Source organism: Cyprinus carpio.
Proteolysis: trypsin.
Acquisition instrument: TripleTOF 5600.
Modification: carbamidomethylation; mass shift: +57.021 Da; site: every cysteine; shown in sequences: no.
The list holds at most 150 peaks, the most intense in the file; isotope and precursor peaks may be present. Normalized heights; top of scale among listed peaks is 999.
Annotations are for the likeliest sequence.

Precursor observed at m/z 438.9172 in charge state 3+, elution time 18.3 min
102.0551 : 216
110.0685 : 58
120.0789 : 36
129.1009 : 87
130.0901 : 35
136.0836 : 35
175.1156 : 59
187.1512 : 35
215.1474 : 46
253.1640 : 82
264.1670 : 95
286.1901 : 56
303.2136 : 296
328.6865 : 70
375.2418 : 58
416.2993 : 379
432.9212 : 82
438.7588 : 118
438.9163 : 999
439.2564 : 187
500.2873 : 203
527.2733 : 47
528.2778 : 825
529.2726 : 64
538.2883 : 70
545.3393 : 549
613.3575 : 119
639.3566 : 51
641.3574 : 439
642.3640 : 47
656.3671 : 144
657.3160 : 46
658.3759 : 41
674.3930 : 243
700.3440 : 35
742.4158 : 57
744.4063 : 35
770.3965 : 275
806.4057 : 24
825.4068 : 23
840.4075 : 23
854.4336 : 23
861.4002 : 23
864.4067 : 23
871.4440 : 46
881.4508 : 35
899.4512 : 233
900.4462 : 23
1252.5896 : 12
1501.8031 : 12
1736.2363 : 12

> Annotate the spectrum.
175.1156: y1 | 303.2136: y2 | 416.2993: y3 | 545.3393: y4 | 674.3930: y5 | 528.2778: b4 | 641.3574: b5 | 770.3965: b6 | 899.4512: b7 | 286.1901: y2-NH3 | 264.1670: y4-H2O++ | 656.3671: y5-H2O | 328.6865: y5-H2O++ | 253.1640: b2-NH3 | 881.4508: b7-H2O | 432.9212: parent-H2O+++ | 438.9163: parent+++ | 102.0551: imm(E) | 642.3640: b5 isotope

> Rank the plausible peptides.
* LREELEEIKR - 99%

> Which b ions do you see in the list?
b4, b5, b6 and b7.

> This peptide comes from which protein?
Periplakin (A0A8C1TQK6), residues 975 to 984; it is shared, with other genes numbering 14.

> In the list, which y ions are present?
y1, y2, y3, y4 and y5.